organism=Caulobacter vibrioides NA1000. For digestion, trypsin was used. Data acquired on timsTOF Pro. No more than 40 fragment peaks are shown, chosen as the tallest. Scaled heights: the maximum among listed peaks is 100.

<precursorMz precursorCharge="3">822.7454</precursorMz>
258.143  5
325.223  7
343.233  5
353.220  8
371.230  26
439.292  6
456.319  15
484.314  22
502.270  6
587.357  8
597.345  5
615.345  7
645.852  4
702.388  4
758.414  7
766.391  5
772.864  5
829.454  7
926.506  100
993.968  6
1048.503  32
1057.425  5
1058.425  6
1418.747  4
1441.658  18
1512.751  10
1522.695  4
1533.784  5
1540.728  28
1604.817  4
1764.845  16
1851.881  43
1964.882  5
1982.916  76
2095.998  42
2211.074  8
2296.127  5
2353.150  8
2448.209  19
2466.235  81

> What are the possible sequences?
LGSLIMSC[+57.0215]ADQHQVPAGGALAVDR
Reliability: very strong, 99%

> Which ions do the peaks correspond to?
- b3+, 258.143
- a4+, 343.233
- b4-H2O+, 353.220
- b4+, 371.230
- a5+, 456.319
- b5+, 484.314
- a6+, 587.357
- b6-H2O+, 597.345
- b6+, 615.345
- y13++, 645.852
- b7+, 702.388
- y8+, 758.414
- y9+, 829.454
- y10+, 926.506
- y20++, 1048.503
- y14+, 1418.747
- b13+, 1441.658
- b14-H2O+, 1522.695
- y15+, 1533.784
- b14+, 1540.728
- y16+, 1604.817
- y17+, 1764.845
- y18+, 1851.881
- y19-H2O+, 1964.882
- y19+, 1982.916
- y20+, 2095.998
- y22+, 2296.127
- y23+, 2353.150
- precursor+, 2466.235

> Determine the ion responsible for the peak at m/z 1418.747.
What appears at m/z 1418.747 is y14+, namely the last 14 residues (QHQVPAGGALAVDR), charge 1+.

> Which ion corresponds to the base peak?
m/z 926.506 is identified as y10+, representing the last 10 residues (PAGGALAVDR), charge 1+.

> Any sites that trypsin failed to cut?
No.

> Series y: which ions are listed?
y8, y9, y10, y13, y14, y15, y16, y17, y18, y19, y20, y22 and y23.